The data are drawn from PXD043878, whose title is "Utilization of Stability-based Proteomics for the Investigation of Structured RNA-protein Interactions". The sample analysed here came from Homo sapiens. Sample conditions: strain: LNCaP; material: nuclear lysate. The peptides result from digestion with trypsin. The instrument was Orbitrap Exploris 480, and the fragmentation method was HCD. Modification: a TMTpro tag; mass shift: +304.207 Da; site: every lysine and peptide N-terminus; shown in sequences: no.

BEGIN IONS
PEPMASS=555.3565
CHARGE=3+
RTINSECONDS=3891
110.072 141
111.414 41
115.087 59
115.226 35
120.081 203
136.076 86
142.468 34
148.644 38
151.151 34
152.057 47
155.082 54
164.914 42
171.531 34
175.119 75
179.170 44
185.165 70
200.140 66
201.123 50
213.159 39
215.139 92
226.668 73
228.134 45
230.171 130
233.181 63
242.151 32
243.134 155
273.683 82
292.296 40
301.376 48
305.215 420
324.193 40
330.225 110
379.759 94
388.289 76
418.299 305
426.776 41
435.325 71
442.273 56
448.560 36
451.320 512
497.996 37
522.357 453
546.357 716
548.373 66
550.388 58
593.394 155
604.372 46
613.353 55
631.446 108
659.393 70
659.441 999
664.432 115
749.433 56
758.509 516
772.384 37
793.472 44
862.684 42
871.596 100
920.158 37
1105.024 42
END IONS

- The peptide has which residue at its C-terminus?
  That is lysine (K).

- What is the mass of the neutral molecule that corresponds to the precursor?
  The expression (m/z − 1.00728) × 3 evaluates to 1663.048 Da.

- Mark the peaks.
  m/z 451.320: y_1+ +K
m/z 522.357: y_2+ +A
m/z 593.394: y_3+ +A
m/z 664.432: y_4+ +A
m/z 793.472: y_5+ +E
m/z 418.299: b_1+ +L
m/z 546.357: b_2+ +Q
m/z 659.441: b_3+ +L
m/z 758.509: b_4+ +V
m/z 871.596: b_5+ +L
m/z 631.446: a_3+
m/z 185.165: int. LV-CO
m/z 213.159: int. LV
m/z 215.139: int. LE-CO
m/z 242.151: int. QL
m/z 243.134: int. LE
m/z 305.215: intact tag

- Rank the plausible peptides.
  LQLVLEAAAK, very strong

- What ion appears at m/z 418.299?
  The annotation at m/z 418.299 is b_1+, which stands for the first residue (L), charge 1+.